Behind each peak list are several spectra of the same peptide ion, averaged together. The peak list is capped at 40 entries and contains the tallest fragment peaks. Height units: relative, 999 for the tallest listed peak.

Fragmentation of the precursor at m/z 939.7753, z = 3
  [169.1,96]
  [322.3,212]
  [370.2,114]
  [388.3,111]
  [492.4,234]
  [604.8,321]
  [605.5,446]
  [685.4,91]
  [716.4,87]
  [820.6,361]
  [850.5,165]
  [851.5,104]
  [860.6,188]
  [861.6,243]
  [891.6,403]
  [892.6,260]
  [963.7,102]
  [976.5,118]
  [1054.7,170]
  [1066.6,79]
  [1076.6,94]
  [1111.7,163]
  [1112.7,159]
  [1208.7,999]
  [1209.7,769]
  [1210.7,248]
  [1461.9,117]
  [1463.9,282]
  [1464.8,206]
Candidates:
* HSYSVEFSGVGGSGEEPGYASQIAVFR (0.90)
Modifications: none | Molecular formula: C125H181N33O42 | Monoisotopic mass: 2816.3042 Da | Stretches of unproven order: H1-Y3, S4-F7, S8-E16, S21-Q22, A24-V25, F26-R27
Peak labels:
322.3  y2
370.2  b3-H2O
388.3  b3
492.4  y4
605.5  y5
685.4  b6-H2O
716.4  y6-NH3
820.6  y7
850.5  b7
851.5  b7 isotope
891.6  y8
892.6  y8 isotope
976.5  b9-H2O
1054.7  y9
1076.6  b10-NH3
1111.7  y10
1208.7  y11
1209.7  y11 isotope

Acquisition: Sample from Zea mays. Acquired with HCD fragmentation. MS2 resolution: low (0.5 m/z tolerance).